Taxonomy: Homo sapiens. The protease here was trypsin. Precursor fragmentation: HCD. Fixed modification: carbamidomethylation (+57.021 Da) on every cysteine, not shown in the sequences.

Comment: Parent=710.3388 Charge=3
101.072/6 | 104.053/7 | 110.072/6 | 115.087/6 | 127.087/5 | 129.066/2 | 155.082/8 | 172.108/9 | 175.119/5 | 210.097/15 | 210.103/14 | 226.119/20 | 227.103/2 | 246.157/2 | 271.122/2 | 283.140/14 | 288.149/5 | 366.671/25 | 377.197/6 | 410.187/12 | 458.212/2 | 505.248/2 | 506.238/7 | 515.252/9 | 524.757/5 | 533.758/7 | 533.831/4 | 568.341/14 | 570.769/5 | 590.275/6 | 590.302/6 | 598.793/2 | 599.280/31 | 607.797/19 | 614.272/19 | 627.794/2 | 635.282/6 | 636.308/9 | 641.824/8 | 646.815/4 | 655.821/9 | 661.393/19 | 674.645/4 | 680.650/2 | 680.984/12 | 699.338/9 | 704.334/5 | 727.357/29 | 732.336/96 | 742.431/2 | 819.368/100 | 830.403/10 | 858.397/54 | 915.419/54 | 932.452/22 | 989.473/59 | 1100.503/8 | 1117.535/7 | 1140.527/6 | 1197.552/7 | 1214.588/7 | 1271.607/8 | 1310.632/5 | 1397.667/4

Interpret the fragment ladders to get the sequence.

In neutral form, the 3+ precursor at m/z 710.3388 has a mass of 2127.995 Da.

y ladder as read from the C-terminus, with water plus a proton (19.018) as the base:
y1 175.119: +156.101 = R
y2 246.157: +71.038 = A
y3 377.197: +131.040 = M
y4 506.238: +129.041 = E
y5 635.282: +129.044 = E
y6 732.336: +97.054 = P
y7 819.368: +87.032 = S
y8 932.452: +113.084 = L/I
y9 989.473: +57.021 = G
y10 1117.535: +128.062 = Q
y11 1214.588: +97.053 = P
y12 1271.607: +57.019 = G
MH+ exceeds the last y ion by 857.39, corresponding to a gap, not read here

Beginning at a proton (1.007), read the b ions from the N-terminus:
b2 288.149: +287.142 = a gap (could be M + R, or T + W, in either order)
b? 614.272: +326.123 = possibly Y + Y
b? 727.357: +113.085 = L/I
b? 858.397: +131.040 = M
b? 915.419: +57.022 = G
b? 1140.527: +225.108 = a gap (could be P + Q, in either order)
b? 1197.552: +57.025 = G
b? 1310.632: +113.080 = L/I
b? 1397.667: +87.035 = S

Reading, N- to C-terminus: {287.142}{326.123}LMGPQGLSPEEMAR (unresolved stretches are given as masses). L = Leu or Ile.

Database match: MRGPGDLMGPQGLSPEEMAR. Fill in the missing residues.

Gap 287.142 -> MR (287.142)
Gap 326.123 -> GPGD (326.123)
Whole peptide: calculated 2127.986 Da, measured 2127.995.

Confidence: high
Matched peaks: 101.07 is imm. Q, 104.05 is imm. M, 127.09 is int(GP-CO), 155.08 is int(GP), 175.12 is y1, 226.12 is int(PQ), 227.10 is int(PE), 246.16 is y2, 271.12 is b2-NH3, 283.14 is int(GPQ), 288.15 is b2, 366.67 is y6(2+), 377.20 is y3, 410.19 is y7(2+), 458.21 is b9(2+), 506.24 is y4, 570.77 is b11(2+), 590.28 is b12-H2O(2+), 598.79 is y11-H2O(2+), 599.28 is b12(2+), 607.80 is y11(2+), 614.27 is b6, 627.79 is y12-NH3(2+), 635.28 is y5, 636.31 is y12(2+), 646.82 is b13-H2O(2+), 655.82 is b13(2+), 699.34 is b14(2+), 704.33 is prec-H2O(3+), 727.36 is b7, 732.34 is y6, 819.37 is y7, 830.40 is a8, 858.40 is b8, 915.42 is b9, 932.45 is y8, 989.47 is y9, 1100.50 is y10-NH3, 1117.54 is y10, 1140.53 is b11, 1197.55 is b12, 1214.59 is y11, 1271.61 is y12, 1310.63 is b13, 1397.67 is b14